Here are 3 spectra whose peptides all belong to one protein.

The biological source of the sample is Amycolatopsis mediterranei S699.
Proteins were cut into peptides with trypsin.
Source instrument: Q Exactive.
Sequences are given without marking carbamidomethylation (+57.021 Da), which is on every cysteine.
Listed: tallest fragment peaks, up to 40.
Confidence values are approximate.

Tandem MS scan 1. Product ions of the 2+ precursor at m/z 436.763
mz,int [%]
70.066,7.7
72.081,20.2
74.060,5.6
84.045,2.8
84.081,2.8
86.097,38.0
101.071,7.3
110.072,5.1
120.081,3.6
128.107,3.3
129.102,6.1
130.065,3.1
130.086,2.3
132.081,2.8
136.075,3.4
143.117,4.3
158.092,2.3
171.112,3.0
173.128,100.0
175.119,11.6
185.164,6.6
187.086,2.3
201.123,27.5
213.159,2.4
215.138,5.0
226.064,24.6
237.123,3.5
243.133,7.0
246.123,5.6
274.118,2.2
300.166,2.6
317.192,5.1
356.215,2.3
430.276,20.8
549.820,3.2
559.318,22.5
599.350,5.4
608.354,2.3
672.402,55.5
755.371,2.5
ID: TVLELAAR [near certain, 99%]
Ions assigned: 72.081 V immonium | 74.060 a1 | 84.045 E-H2O immonium | 86.097 L/I immonium | 158.092 y1-NH3 | 173.128 a2 | 175.119 y1 | 185.164 internal VL-CO | 201.123 b2 | 213.159 internal VL | 215.138 internal LE-CO | 243.133 internal LE | 300.166 y3-NH3 | 317.192 y3 | 356.215 internal LEL | 430.276 y4 | 559.318 y5 | 672.402 y6

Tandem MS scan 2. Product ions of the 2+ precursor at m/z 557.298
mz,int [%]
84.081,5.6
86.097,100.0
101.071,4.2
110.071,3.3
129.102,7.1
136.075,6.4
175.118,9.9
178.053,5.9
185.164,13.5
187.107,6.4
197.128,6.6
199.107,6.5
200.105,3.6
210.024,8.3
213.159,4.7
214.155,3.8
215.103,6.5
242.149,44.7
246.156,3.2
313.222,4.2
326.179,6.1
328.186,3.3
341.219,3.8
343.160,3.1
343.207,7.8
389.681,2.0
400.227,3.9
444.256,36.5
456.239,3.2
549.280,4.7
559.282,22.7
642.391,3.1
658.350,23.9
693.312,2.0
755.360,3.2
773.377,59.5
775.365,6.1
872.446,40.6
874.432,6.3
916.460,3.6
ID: GAIVDVDTPAR [near certain, 99%]
Ions assigned: 86.097 L/I immonium | 101.071 a2 | 175.118 y1 | 185.164 internal IV-CO | 187.107 internal VD-CO | 199.107 internal TP | 213.159 internal IV | 214.155 a3 | 215.103 internal VD | 242.149 b3 | 246.156 y2 | 313.222 a4 | 326.179 y3-NH3 | 328.186 internal IVD | 341.219 b4 | 343.207 y3 | 444.256 y4 | 456.239 b5 | 559.282 y5 | 658.350 y6 | 755.360 y7-H2O | 773.377 y7 | 872.446 y8

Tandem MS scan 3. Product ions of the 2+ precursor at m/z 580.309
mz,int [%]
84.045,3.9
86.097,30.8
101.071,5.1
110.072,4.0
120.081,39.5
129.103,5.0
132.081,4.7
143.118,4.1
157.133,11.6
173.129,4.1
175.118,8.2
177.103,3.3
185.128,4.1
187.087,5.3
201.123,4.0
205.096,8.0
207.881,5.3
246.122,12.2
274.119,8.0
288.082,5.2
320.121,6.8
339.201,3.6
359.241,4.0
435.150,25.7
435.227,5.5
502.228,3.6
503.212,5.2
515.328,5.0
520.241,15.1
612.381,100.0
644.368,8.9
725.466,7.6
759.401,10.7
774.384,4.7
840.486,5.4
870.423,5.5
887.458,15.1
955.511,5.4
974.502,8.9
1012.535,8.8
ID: FGDDIPGLAVR [near certain, 99%]
Ions assigned: 86.097 L/I immonium | 120.081 F immonium | 157.133 internal LA-CO | 175.118 y1 | 177.103 a2 | 185.128 internal LA | 187.087 b2-H2O | 205.096 b2 | 288.082 internal GDD | 320.121 b3 | 339.201 internal PGLA | 435.150 b4 | 515.328 y5 | 612.381 y6 | 725.466 y7 | 840.486 y8 | 955.511 y9 | 1012.535 y10

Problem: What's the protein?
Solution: Multidrug ABC transporter ATPase (RAM_27560, A0A9R0UAI6).

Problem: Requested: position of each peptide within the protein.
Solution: GAIVDVDTPAR (208-218), TVLELAAR (248-255), FGDDIPGLAVR (256-266).

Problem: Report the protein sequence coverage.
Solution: The sequence coverage is 30 of 283 residues, equal to 11%.